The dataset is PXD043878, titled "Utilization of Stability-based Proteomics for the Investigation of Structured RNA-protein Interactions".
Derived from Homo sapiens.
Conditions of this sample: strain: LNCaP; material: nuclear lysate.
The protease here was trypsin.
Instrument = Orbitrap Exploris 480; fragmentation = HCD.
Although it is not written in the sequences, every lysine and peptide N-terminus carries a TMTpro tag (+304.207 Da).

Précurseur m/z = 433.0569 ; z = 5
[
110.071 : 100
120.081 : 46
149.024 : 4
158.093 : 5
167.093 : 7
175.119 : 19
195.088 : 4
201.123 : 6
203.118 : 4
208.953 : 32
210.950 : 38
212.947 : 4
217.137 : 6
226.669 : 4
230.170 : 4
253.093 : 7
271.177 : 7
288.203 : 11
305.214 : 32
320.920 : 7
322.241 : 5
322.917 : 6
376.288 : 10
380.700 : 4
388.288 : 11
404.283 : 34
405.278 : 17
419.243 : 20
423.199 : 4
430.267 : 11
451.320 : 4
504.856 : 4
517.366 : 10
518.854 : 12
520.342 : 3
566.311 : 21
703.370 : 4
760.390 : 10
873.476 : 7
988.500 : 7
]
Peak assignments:
175.119  y1 +R
288.203  y2 +L
419.243  y3 +M
566.311  y4 +F
703.370  y5 +H
760.390  y6 +G
380.700  y6 2+
873.476  y7 +L
988.500  y8 +D
404.283  b1 +V
517.366  b2 +I
518.854  b4 2+ +SK
430.267  b6 3+ +HD
158.093  y1-NH3
271.177  y2-NH3
376.288  a1
167.093  int(GH-CO)
195.088  int(GH)
201.123  int(IS)
253.093  int(HD)
423.199  int(HDLG)
520.342  int(SK)
110.071  Imm-H
120.081  Imm-F
305.214  intact tag
Leading candidate: VISKHDLGHFMLR
Match confidence: 0.99
Monoisotopic mass: 2160.2487 Da
Explained intensity: 73%
From protein: Flavin reductase (NADPH) (BLVRB, P30043)
Location: 175-187
Order not shown by the fragments: S3-K4